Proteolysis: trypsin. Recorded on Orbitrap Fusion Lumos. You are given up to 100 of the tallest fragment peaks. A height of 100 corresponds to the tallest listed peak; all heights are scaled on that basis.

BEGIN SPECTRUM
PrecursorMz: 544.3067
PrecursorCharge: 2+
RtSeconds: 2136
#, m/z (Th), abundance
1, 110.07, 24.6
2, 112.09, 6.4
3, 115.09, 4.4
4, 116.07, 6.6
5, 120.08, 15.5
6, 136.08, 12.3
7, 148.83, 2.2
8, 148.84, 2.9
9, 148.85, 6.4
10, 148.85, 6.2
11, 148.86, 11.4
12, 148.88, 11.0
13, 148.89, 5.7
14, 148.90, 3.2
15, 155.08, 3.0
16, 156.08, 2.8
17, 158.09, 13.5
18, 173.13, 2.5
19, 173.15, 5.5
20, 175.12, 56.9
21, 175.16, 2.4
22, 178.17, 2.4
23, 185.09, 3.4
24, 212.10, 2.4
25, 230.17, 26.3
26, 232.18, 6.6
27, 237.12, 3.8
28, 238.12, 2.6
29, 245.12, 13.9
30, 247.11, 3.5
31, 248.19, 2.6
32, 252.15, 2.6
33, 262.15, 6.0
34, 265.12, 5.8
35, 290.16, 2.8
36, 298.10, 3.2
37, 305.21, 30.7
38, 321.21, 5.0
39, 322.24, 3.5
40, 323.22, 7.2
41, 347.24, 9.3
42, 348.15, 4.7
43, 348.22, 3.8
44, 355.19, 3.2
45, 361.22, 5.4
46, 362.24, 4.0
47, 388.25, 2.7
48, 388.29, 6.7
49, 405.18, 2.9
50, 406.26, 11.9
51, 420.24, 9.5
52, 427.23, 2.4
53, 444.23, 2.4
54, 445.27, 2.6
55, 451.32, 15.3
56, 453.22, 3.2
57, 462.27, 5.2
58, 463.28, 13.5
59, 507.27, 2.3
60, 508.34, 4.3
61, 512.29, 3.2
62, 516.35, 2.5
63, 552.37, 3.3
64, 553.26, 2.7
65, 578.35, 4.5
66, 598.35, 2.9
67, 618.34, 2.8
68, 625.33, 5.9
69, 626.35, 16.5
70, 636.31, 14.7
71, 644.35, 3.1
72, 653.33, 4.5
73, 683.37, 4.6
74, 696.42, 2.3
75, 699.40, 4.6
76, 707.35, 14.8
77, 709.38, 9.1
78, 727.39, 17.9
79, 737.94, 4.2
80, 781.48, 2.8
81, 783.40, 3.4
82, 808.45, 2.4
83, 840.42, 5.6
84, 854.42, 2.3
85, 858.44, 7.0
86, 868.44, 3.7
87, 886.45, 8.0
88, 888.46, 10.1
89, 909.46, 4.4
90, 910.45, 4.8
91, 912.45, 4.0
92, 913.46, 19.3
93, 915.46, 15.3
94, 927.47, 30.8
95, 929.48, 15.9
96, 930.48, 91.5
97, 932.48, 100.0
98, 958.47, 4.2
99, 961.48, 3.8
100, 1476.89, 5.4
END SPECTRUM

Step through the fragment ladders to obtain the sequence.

The precursor ion at m/z 544.3067 carries charge 2+, so its neutral mass is 1086.599 Da.

y-ion series, C-terminus onward, starting at 19.018 (water plus a proton):
y1 175.12: +156.10 = R
y2 262.15: +87.03 = S
y3 361.22: +99.07 = V
y4 462.27: +101.05 = T
y5 625.33: +163.06 = Y
From the last y ion to the whole peptide (MH+): 462.28 = a gap, perhaps A + S, or G + T, after taking off the terminal +304.21

b ions in order from the N-terminus, measured from a proton (1.007):
b1 362.24: +361.23 = G with the terminal +304.21
b2 463.28: +101.04 = T
b3 626.35: +163.07 = Y
b4 727.39: +101.04 = T
The gap from the last b ion to the whole peptide (MH+, less water) is 342.21, which corresponds to a gap, not read here

Spectrum assigned to (+304.21)-GTYTVSR (calc. 1086.599 Da).

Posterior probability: 0.98
Explained peaks:
175.12: y1
305.21: cleaved tag
727.39: b4
626.35: b3
245.12: y2-17
158.09: y1-17
463.28: b2
136.08: imm Y
709.38: b4-18
112.09: imm R-17
262.15: y2
625.33: y5
361.22: y3
462.27: y4
699.40: a4
362.24: b1
598.35: a3
445.27: b2-18
808.45: b5-18